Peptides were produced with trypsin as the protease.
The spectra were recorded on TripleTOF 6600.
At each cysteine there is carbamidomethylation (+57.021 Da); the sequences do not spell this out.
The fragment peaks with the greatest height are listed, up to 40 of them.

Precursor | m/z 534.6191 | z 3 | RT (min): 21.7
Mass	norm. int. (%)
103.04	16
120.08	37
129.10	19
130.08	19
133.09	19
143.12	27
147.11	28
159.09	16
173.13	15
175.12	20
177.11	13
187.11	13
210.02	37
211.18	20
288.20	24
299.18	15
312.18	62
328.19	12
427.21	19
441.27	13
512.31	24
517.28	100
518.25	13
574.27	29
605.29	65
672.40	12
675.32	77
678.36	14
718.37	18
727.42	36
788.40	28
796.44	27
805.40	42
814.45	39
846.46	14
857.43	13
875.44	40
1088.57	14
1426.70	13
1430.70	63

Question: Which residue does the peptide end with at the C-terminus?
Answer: Arginine (R).

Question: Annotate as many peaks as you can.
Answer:
* 175.12 = y1
* 312.18 = y2
* 427.21 = y3
* 574.27 = y4
* 675.32 = y5
* 788.40 = y6
* 875.44 = y7
* 517.28 = b5
* 727.42 = b7
* 814.45 = b8
* 857.43 = y7-H2O
* 796.44 = b8-H2O
* 512.31 = internal PLSLT
* 120.08 = imm F

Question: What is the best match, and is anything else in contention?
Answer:
- KGSMLPLSLTFDHR [very high]

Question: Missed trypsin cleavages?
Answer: 1, on the C-terminal side of K1.